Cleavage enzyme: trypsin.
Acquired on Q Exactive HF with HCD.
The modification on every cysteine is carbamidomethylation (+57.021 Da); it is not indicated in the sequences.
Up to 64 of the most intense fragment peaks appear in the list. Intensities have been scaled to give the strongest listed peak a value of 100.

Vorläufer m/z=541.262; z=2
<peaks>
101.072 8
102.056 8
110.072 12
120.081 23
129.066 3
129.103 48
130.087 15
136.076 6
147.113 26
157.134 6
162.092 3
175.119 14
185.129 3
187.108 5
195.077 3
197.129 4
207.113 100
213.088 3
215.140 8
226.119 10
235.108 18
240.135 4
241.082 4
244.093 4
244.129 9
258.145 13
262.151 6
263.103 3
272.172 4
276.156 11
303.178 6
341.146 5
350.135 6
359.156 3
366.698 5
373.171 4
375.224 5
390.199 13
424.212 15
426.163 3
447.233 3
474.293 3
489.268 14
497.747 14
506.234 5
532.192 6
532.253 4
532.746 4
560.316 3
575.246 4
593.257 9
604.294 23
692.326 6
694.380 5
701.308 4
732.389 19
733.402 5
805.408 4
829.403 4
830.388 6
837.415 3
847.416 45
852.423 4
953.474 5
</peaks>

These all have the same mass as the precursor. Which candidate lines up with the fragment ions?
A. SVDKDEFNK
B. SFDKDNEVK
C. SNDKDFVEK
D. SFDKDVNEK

(D)
Matched b and y ions: 3 for A, 12 for B, 4 for C and 14 for D.

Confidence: 99%
Marked peaks: [(102.056, "Imm-E"), (120.081, "Imm-F"), (129.103, "y(1)-H2O"), (130.087, "y(1)-NH3"), (147.113, "y(1)"), (207.113, "a(2)"), (235.108, "b(2)"), (244.093, "int(NE)"), (244.129, "int(DK)"), (258.145, "y(2)-H2O"), (263.103, "int(FD)"), (276.156, "y(2)"), (350.135, "b(3)"), (359.156, "int(DKD)"), (366.698, "y(6)^2+"), (373.171, "y(3)-NH3"), (390.199, "y(3)"), (424.212, "y(7)^2+"), (489.268, "y(4)"), (497.747, "y(8)^2+"), (532.253, "precursor-H2O^2+"), (532.746, "precursor-NH3^2+"), (575.246, "b(5)-H2O"), (593.257, "b(5)"), (604.294, "y(5)"), (692.326, "b(6)"), (732.389, "y(6)"), (829.403, "y(7)-H2O"), (830.388, "y(7)-NH3"), (847.416, "y(7)")]